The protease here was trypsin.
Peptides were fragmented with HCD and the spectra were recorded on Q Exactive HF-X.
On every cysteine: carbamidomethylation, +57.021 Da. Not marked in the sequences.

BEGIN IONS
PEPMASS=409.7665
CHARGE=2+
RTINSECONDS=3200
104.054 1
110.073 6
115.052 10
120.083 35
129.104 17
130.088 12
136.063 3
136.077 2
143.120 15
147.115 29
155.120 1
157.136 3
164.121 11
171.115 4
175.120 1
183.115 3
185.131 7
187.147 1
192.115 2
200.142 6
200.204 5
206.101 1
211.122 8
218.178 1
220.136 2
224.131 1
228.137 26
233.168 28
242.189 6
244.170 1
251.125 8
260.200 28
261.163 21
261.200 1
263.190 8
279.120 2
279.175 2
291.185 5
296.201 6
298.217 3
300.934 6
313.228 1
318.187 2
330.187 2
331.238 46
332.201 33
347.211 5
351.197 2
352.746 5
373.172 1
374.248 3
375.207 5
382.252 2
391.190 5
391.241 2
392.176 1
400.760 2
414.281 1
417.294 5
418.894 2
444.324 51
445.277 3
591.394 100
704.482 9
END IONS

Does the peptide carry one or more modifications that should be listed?
No modifications to list.

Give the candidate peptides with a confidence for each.
GGLFIALK (near certain, 99%)

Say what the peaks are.
b2 at 115.052, immonium F at 120.083, y1-H2O at 129.104, y1-NH3 at 130.088, int(GL-CO) at 143.120, y1 at 147.115, int(IA-CO) at 157.136, int(GL) at 171.115, int(IA) at 185.131, a3 at 200.142, b3 at 228.137, int(LF-CO) at 233.168, y2-H2O at 242.189, y2 at 260.200, int(LF) at 261.163, y5++ at 296.201, int(IAL) at 298.217, y3-H2O at 313.228, int(GLF) at 318.187, y3 at 331.238, int(FIA) at 332.201, a4 at 347.211, y6++ at 352.746, int(LFI) at 374.248, b4 at 375.207, precursor-H2O++ at 400.760, y4 at 444.324, y5 at 591.394, y6 at 704.482